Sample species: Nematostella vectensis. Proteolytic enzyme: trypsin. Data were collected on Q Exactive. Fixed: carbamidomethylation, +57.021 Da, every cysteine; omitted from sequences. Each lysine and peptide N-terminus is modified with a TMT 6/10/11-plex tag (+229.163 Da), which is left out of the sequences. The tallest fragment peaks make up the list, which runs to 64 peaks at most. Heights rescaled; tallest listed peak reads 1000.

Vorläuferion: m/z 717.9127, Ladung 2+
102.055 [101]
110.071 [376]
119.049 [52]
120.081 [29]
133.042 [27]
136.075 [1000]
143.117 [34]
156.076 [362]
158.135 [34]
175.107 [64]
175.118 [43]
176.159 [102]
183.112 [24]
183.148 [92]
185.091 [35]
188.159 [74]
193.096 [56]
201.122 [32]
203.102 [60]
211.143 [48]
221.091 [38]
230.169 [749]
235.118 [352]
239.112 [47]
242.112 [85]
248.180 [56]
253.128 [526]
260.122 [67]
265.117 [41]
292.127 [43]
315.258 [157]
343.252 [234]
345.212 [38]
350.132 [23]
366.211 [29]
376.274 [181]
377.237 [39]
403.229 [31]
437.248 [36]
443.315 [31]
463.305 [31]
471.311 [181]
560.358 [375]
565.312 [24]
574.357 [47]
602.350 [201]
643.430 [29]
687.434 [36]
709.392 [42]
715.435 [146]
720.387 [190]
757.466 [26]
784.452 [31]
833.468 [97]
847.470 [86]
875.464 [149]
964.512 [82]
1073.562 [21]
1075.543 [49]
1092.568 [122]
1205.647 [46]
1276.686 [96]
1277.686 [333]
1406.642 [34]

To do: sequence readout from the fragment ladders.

The neutral mass of the precursor (m/z 717.9127, 2+) is 1433.811 Da.

For the y series, read from the C-terminus and start from water plus a proton (19.018):
y1 376.274: +357.256 = K(+229.16)
y2 463.305: +87.031 = S
y3 560.358: +97.053 = P
y4 720.387: +160.029 = C(+57.02)
y5 833.468: +113.081 = L/I
y6 964.512: +131.044 = M
y7 1092.568: +128.056 = Q
What remains between the final y ion and the whole peptide (MH+)? 342.25 = L/I with the terminal +229.16

b series, read from the N-terminus, starting from a proton (1.007):
b1 343.252: +342.245 = L/I with the terminal +229.16
b2 471.311: +128.059 = Q
b3 602.350: +131.039 = M
b4 715.435: +113.085 = L/I
b5 875.464: +160.029 = C(+57.02)
From the end of the b ladder to the whole peptide (MH+, less water): 541.34 = a gap that this step does not resolve

matched_peptide = IQMLCPSK; calculated_mass = 1433.814 Da. The masses do not tell L from I, so that choice is not read from the ladders.

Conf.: very high, 99%
Fragment ions: 133.04 is Imm-C(cam), 230.17 is tag ion, 315.26 is a1, 343.25 is b1, 376.27 is y1, 443.32 is a2, 463.31 is y2, 471.31 is b2, 560.36 is y3, 574.36 is a3, 602.35 is b3, 687.43 is a4, 709.39 is prec-17^2, 715.44 is b4, 720.39 is y4, 833.47 is y5, 847.47 is a5, 875.46 is b5, 964.51 is y6, 1075.54 is y7-17, 1092.57 is y7